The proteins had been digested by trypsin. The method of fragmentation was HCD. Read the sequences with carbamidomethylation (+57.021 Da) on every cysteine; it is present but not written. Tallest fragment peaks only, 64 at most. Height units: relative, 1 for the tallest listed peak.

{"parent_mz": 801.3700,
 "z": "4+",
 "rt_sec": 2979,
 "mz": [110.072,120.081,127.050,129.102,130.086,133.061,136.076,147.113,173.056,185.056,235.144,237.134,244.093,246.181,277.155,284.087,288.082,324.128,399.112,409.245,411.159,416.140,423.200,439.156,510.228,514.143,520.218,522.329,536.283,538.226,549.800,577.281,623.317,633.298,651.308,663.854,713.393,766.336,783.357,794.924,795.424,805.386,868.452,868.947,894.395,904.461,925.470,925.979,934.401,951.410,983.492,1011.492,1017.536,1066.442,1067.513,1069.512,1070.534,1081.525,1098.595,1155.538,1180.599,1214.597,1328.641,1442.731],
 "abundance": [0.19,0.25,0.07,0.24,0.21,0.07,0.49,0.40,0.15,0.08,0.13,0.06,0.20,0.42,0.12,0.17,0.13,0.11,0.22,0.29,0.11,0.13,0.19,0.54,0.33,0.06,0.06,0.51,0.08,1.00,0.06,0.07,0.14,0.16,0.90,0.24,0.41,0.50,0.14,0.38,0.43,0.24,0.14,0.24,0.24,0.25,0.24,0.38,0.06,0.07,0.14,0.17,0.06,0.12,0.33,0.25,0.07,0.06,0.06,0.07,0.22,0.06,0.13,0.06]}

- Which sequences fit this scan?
  DGEHVIDQGDDGDNFYVIDRGTFDIYVK
Match probability: 99%

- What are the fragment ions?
  imm. H: 110.07
imm. F: 120.08
y1-H2O: 129.10
y1-NH3: 130.09
imm. Y: 136.08
y1: 147.11
b2: 173.06
internal HV: 237.13
internal DQ: 244.09
y2: 246.18
internal IY: 277.16
b3-H2O: 284.09
internal GDD: 288.08
internal GEH: 324.13
y3: 409.25
a4: 411.16
internal DQGD: 416.14
internal GEHV: 423.20
b4: 439.16
a5: 510.23
b5-H2O: 520.22
y4: 522.33
b5: 538.23
y9^2: 549.80
a6: 623.32
b6-H2O: 633.30
b6: 651.31
y11^2: 663.85
y12^2: 713.39
b7: 766.34
y13^2: 794.92
y13^2+i: 795.42
y14^2: 868.45
y14^2+i: 868.95
b8: 894.40
y15^2: 925.47
y15^2+i: 925.98
b9-NH3: 934.40
b9: 951.41
y17^2: 1011.49
b10: 1066.44
y9: 1098.60

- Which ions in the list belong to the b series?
  b2, b4, b5, b6, b7, b8, b9 and b10.